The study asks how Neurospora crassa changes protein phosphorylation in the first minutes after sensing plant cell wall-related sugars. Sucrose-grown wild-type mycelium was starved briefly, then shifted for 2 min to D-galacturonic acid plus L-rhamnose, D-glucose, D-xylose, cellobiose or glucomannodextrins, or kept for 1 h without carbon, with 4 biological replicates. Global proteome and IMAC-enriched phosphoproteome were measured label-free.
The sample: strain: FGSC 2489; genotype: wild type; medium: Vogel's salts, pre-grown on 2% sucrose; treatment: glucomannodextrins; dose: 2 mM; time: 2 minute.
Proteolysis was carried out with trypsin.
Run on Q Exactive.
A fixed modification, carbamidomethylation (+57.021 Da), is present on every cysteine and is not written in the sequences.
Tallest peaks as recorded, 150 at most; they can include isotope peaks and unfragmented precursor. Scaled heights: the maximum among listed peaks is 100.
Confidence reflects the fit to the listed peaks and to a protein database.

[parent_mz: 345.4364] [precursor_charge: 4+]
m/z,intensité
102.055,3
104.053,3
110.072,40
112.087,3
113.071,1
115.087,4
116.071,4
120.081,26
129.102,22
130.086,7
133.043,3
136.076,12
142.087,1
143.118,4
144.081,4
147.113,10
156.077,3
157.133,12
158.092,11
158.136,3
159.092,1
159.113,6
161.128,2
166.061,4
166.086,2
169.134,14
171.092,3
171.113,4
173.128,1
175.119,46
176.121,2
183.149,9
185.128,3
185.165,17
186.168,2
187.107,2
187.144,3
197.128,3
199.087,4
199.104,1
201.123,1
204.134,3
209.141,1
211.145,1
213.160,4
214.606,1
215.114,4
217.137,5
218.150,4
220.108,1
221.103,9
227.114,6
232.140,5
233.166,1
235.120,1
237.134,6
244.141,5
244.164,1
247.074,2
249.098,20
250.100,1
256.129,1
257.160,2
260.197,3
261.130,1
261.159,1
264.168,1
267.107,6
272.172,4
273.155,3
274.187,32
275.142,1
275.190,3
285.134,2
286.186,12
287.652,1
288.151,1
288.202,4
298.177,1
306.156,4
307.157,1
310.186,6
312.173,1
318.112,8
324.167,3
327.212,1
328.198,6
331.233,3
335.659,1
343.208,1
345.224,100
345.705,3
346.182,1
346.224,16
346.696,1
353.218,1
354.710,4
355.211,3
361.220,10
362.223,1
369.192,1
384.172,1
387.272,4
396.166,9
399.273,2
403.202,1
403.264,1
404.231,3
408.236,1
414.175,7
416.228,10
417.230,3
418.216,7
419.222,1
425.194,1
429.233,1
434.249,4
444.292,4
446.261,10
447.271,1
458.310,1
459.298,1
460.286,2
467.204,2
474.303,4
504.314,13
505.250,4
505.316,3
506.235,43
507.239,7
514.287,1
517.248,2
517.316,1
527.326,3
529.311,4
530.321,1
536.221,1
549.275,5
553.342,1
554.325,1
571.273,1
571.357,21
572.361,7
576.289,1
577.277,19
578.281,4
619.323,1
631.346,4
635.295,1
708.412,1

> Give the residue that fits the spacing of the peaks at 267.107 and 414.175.
Here the gap is 147.068, a match for phenylalanine (F) with its residue mass of 147.068.

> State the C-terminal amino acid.
R = arginine.

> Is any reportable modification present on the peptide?
No, none to report.

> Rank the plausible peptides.
EHFASVHPISVR
P(correct): 99%
Close rivals: none

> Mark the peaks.
  102.055 a1
  110.072 imm H
  112.087 imm R-NH3
  120.081 imm F
  158.092 y1-NH3
  175.119 y1
  176.121 y1 iso1
  249.098 b2-H2O
  250.100 b2-H2O iso1
  257.160 y2-NH3
  267.107 b2
  274.187 y2
  275.190 y2 iso1
  286.186 y5²⁺
  298.177 PIS internal
  306.156 SVH-H2O internal
  307.157 SVH-H2O internal iso1
  324.167 SVH internal
  343.208 y3-H2O
  354.710 y6²⁺
  355.211 y6²⁺ iso1
  361.220 y3
  362.223 y3 iso1
  369.192 b10³⁺
  396.166 b3-H2O
  414.175 b3
  447.271 VHPI internal
  467.204 b4-H2O
  474.303 y4
  553.342 y5-H2O
  554.325 y5-NH3
  571.357 y5
  572.361 y5 iso1
  708.412 y6

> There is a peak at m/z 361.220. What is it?
m/z 361.220 corresponds to y3, i.e. the last 3 residues (SVR), charge 1+.

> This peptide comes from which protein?
RRM domain-containing protein (NCU02159, Q7SEQ7), residues 168 to 179.

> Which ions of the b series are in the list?
b2, b3 and b10.

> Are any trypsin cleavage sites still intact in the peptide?
No missed cleavages.